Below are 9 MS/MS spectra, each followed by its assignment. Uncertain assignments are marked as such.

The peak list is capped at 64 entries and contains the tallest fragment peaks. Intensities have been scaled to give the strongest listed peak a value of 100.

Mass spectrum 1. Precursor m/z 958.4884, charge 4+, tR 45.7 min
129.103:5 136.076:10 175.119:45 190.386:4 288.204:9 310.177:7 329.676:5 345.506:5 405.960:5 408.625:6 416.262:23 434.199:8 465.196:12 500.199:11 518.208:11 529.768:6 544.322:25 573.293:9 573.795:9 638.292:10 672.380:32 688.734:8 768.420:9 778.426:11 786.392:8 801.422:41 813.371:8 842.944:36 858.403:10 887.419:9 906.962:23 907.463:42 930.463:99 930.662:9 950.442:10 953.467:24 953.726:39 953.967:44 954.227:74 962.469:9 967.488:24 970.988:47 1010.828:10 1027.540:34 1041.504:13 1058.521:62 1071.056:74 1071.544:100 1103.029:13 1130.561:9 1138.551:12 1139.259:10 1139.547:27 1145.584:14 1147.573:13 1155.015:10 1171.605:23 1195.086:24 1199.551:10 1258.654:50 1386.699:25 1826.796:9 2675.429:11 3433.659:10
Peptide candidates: {"IDGLEKTNSKLQEELSAATDRIC[Carbamidomethyl]SLQEEQQQLR": "fairly confident, 90%"}
Formula: C158H268N48O60S
Calculated mass: 3829.9116 Da
Cleavages seen: 10 of 32
From protein: RUN and FYVE domain-containing protein 1 (RUFY1, Q96T51)
Residues whose order the peaks leave open: I1-C23
What each peak is:
  175.119 y1
  288.204 y2
  416.262 y3
  544.322 y4
  672.380 y5
  801.422 y6
  930.463 y7
  1058.521 y8
  529.768 y8++
  1171.605 y9
  1258.654 y10
  1010.828 b27+++
  1041.504 y8-NH3
  954.227 precursor-NH3++++

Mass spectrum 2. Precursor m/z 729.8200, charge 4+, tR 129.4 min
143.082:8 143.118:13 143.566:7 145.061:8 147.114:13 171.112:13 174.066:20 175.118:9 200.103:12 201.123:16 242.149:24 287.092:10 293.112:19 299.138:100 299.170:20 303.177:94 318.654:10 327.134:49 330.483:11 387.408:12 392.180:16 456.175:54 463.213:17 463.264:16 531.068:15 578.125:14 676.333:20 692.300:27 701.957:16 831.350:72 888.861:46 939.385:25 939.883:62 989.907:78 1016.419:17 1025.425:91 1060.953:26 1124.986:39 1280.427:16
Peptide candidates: {"YYEVLGAAATTDYN[Deamidated]NNHEGREEDQR": "fairly confident, 85%", "YYEVLGAAATTDYNNN[Deamidated]HEGREEDQR": "doubtful, 5%", "YYEVLGAAATTDYNN[Deamidated]NHEGREEDQR": "doubtful, 5%"}
Same sequence; the site is what is uncertain.
Formula: C122H178N36O48
Calculated mass: 2915.2594 Da
Cleavages seen: 12 of 24
From protein: Large proline-rich protein BAG6 (BAG6, P46379)
Residues whose order the peaks leave open: V4-L5, G6-A7, Y13-N14, N15-D23
What each peak is, assuming the first:
  175.118 y1
  303.177 y2
  692.300 y11++
  831.350 y13++
  888.861 y14++
  939.385 y15++
  989.907 y16++
  1025.425 y17++
  1060.953 y18++
  1124.986 y20++
  327.134 b2
  456.175 b3
  1016.419 y17-H2O++
  299.138 a2
  143.082 AA internal
  143.118 LG-CO internal
  171.112 LG internal
  200.103 GAA internal
  242.149 LGA internal
  293.112 YE internal
  392.180 YEV internal

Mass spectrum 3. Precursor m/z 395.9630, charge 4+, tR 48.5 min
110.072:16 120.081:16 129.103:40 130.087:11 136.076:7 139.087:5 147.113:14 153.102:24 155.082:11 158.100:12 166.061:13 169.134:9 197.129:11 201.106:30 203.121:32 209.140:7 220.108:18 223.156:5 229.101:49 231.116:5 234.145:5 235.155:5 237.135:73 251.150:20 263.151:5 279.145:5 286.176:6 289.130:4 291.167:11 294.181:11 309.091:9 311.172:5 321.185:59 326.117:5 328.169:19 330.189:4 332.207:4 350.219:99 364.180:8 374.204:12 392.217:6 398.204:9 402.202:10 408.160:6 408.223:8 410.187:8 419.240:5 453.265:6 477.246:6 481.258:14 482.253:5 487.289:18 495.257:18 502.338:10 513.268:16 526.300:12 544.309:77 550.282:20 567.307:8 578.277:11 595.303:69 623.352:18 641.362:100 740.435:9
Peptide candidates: {"VHLMNPMVPGLTGSK": "confident, 99%"}
Formula: C69H117N19O19S2
Calculated mass: 1579.8215 Da
Cleavages seen: 9 of 14
From protein: Tyrosine--tRNA ligase, cytoplasmic (YARS1, P54577)
Residues whose order the peaks leave open: V1-H2, P6-V8, P9-L11
What each peak is:
  147.113 y1
  234.145 y2
  291.167 y3
  392.217 y4
  330.189 y7++
  237.135 b2
  350.219 b3
  481.258 b4
  595.303 b5
  129.103 y1-H2O
  130.087 y1-NH3
  374.204 y4-H2O
  487.289 y5-H2O
  544.309 y6-H2O
  641.362 y7-H2O
  321.185 y7-H2O++
  740.435 y8-H2O
  332.207 b3-H2O
  578.277 b5-NH3
  209.140 a2
  453.265 a4
  567.307 a5
  155.082 PG internal
  169.134 VP-CO internal
  197.129 VP internal
  201.106 PM-CO internal
  203.121 MV-CO internal
  223.156 HL-CO internal
  229.101 PM internal
  231.116 MV internal
  251.150 HL internal
  328.169 PMV internal
  513.268 PGLTGS internal
  110.072 imm. H

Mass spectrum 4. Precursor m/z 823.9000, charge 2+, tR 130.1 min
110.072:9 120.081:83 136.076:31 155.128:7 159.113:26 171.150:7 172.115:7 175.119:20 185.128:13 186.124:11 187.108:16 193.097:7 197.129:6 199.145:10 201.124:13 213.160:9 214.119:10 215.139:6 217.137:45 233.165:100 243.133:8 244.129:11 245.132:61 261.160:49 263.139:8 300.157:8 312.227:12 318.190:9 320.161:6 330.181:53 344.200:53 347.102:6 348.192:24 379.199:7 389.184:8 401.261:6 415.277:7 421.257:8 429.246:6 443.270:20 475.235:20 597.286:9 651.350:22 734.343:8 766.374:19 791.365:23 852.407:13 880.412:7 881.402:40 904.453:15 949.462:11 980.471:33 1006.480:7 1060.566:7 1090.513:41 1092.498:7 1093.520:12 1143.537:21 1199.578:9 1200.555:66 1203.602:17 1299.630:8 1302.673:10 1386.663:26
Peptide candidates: {"FISVGYVDDTQ[Deamidated]FVR": "fairly confident, 90%"}
Formula: C76H111N17O24
Calculated mass: 1645.7988 Da
Cleavages seen: 10 of 13
Residues whose order the peaks leave open: F1-I2, T10-Q11, F12-V13
What each peak is:
  175.119 y1
  421.257 y3
  651.350 y5
  766.374 y6
  881.402 y7
  980.471 y8
  1143.537 y9
  1200.555 y10
  1299.630 y11
  1386.663 y12
  261.160 b2
  348.192 b3
  330.181 b3-H2O
  429.246 b4-H2O
  233.165 a2
  159.113 SV-CO internal
  187.108 SV internal
  201.124 IS internal
  244.129 SVG internal
  263.139 YV internal
  320.161 VGY internal
  120.081 imm. F
  136.076 imm. Y

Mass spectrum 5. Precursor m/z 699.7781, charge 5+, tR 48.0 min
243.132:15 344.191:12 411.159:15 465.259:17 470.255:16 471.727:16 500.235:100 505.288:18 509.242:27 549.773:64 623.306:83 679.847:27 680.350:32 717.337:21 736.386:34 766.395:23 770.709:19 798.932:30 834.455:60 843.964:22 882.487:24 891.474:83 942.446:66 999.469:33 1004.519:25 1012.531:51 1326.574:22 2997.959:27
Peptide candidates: {"EGETKAVKTVRTPGAAANLELIFVGPQHAGNYR": "fairly confident, 90%"}
Formula: C154H248N46O47
Calculated mass: 3493.8430 Da
Cleavages seen: 11 of 32
From protein: Alpha-1B-glycoprotein (A1BG, P04217)
Residues whose order the peaks leave open: E1-A16, L19-E20, P26-Q27, H28-A29, G30-R33
What each peak is:
  509.242 y4
  717.337 y6
  942.446 y8
  471.727 y8++
  999.469 y9
  500.235 y9++
  549.773 y10++
  623.306 y11++
  679.847 y12++
  736.386 y13++
  798.932 b16++
  834.455 b17++
  891.474 b18++
  1012.531 b20++
  243.132 LE internal
  470.255 NLEL internal
  680.350 y12++ isotope

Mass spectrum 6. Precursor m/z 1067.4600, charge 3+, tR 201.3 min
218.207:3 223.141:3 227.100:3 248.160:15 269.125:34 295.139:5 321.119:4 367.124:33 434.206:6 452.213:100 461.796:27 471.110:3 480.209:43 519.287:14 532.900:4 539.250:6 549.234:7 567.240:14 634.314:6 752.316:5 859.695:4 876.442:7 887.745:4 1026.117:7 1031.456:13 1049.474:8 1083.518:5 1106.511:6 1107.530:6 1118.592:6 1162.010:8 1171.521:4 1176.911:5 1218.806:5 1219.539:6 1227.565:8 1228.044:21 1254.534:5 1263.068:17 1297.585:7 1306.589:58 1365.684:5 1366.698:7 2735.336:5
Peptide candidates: {"[Carbamyl]-QGMDLSANQDEETDQETFQLEIDRDTK as its M+1 isotope": "tentative, 50%", "[Carbamyl]-Q[Deamidated]GMDLSANQDEETDQETFQLEIDRDTK": "doubtful, 35%"}
Deamidation and a 13C precursor both add about 1 Da.
From protein: Fascin (FSCN1, Q16658)
What each peak is, assuming the first:
  248.160 y2
  519.287 y4
  634.314 y5
  876.442 y7
  1365.684 y11
  1106.511 y18++
  1227.565 y20++
  1263.068 y21++
  1306.589 y22++
  1162.010 y19-NH3++
  1254.534 y21-NH3++
  1297.585 y22-H2O++
  1366.698 y11 isotope

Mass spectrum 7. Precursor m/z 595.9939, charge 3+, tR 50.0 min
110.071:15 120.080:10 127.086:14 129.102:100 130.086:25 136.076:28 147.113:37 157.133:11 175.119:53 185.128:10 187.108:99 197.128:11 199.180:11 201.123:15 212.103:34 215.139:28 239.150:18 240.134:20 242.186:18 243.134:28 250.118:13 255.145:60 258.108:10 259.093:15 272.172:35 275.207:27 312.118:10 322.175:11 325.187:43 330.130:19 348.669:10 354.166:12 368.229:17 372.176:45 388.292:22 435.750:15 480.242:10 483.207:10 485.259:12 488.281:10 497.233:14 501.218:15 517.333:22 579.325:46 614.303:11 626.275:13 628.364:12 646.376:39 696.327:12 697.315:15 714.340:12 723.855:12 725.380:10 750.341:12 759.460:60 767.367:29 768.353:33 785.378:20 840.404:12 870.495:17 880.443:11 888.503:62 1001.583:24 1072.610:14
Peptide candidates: {"QKQ[Deamidated]QEAALELEELKK": "tentative, 50%", "QKQQ[Deamidated]EAALELEELKK": "tentative, 45%"}
Same sequence; the site is what is uncertain.
From protein: Caldesmon (CALD1, Q05682)
What each peak is, assuming the first:
  147.113 y1
  275.207 y2
  388.292 y3
  517.333 y4
  646.376 y5
  759.460 y6
  888.503 y7
  1001.583 y8
  714.340 b6
  785.378 b7
  129.102 y1-H2O
  130.086 y1-NH3
  628.364 y5-H2O
  870.495 y7-H2O
  435.750 y7-H2O++
  239.150 b2-H2O
  240.134 b2-NH3
  120.080 b2-H2O++
  497.233 b4-NH3
  626.275 b5-NH3
  696.327 b6-H2O
  697.315 b6-NH3
  348.669 b6-H2O++
  767.367 b7-H2O
  768.353 b7-NH3
  880.443 b8-H2O
  354.166 ELE-H2O internal
  372.176 ELE internal
  485.259 LELE internal
  501.218 ELEE internal

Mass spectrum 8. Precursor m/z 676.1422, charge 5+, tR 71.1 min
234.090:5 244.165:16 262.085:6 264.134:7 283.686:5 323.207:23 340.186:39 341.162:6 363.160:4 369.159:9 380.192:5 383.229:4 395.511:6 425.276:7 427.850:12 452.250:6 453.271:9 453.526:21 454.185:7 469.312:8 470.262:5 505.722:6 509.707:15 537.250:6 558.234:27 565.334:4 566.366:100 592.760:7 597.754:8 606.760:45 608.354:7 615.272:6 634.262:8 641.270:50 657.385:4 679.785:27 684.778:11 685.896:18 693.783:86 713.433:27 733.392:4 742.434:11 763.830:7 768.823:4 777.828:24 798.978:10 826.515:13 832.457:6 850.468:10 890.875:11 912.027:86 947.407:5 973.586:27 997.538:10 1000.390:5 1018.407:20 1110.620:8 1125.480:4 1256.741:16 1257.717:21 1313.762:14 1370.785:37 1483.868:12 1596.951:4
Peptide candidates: {"[Acetyl]-SC[Carbamidomethyl]DKTHTC[Carbamidomethyl]PPC[Carbamidomethyl]PAPELLGGPSVFLFPPKPK": "fairly confident, 90%"}
Formula: C152H234N38O43S3
Calculated mass: 3375.6454 Da
Cleavages seen: 12 of 29
Residues whose order the peaks leave open: S1-A13, P14-E15, P20-V22, P27-K28, P29-K30
What each peak is:
  244.165 y2
  469.312 y4
  566.366 y5
  283.686 y5++
  713.433 y6
  826.515 y7
  973.586 y8
  1256.741 y11
  1313.762 y12
  657.385 y12++
  1370.785 y13
  685.896 y13++
  1483.868 y14
  742.434 y14++
  1596.951 y15
  798.978 y15++
  912.027 y17++
  608.354 y17+++
  947.407 b16++
  262.085 a2
  323.207 PPK internal
  340.186 PEL internal
  453.271 PELL internal

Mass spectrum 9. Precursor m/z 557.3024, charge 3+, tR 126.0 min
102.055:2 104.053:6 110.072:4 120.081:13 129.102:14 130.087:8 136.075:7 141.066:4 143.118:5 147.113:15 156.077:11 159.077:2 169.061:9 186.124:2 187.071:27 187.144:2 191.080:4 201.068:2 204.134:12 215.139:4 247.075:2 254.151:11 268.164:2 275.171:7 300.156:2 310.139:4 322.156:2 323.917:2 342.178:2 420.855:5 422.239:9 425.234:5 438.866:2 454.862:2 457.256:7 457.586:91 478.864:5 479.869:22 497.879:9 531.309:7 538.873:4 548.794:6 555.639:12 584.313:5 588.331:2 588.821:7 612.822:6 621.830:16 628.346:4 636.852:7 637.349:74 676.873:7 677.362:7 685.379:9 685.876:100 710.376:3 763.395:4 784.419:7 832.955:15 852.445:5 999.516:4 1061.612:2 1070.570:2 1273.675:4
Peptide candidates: {"EGIPPDQ[Deamidated]QRLIFAGK": "tentative, 50%", "EGIPPDQQ[Deamidated]RLIFAGK": "tentative, 50%"}
Same sequence; the site is what is uncertain.
What each peak is, assuming the first:
  147.113 y1
  204.134 y2
  275.171 y3
  422.239 y4
  268.164 y5++
  1061.612 y9
  531.309 y9++
  588.821 y10++
  637.349 y11++
  685.876 y12++
  457.586 y12+++
  187.071 b2
  300.156 b3
  129.102 y1-H2O
  130.087 y1-NH3
  186.124 y2-H2O
  628.346 y11-H2O++
  676.873 y12-H2O++
  677.362 y12-NH3++
  169.061 b2-H2O
  102.055 a1
  159.077 a2
  310.139 PPD internal
  120.081 imm. F

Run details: Species of origin: Homo sapiens. The peptides result from digestion with trypsin. Fragmentation by HCD.